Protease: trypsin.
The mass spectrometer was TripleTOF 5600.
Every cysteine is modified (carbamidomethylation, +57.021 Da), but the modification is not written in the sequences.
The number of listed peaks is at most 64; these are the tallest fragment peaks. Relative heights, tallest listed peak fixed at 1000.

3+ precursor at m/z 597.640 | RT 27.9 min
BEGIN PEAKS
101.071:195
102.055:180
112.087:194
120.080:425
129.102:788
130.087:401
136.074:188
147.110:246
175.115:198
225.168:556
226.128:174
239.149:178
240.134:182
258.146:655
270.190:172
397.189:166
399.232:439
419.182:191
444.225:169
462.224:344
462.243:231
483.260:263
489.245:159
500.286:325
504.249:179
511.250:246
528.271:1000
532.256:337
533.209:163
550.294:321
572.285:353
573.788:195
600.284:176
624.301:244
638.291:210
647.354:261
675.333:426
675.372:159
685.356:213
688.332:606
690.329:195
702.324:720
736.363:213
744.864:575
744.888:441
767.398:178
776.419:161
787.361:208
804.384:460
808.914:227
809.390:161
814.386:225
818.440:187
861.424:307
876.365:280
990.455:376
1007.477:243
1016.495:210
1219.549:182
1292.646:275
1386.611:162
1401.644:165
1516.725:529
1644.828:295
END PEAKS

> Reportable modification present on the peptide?
No, nothing to report.

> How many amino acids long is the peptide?
14 residues.

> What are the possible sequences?
RLEEFEGEREQLQK
Conf.: almost certain

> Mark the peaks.
528.271,b4
129.102,y1-H2O
702.324,b11++
258.146,y2-NH3
688.332,y11-NH3++
1516.725,b12
804.384,b6
399.232,b3
675.333,b5
120.080,F immonium
130.087,y1-NH3
990.455,b8
861.424,b7
1644.828,b13
147.110,y1
511.250,b4-NH3
808.914,y13-H2O++
814.386,b13-NH3++
638.291,b10++
787.361,b6-NH3
101.071,Q immonium
573.788,b9++
112.087,R-NH3 immonium
102.055,E immonium
270.190,b2
1386.611,b11-NH3
809.390,y13-NH3++

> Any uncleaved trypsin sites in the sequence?
2; cleavage was missed after R1 and R9.

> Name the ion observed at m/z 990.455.
m/z: 990.455 | Ion: b8 | Description: the first 8 residues (RLEEFEGE), charge 1+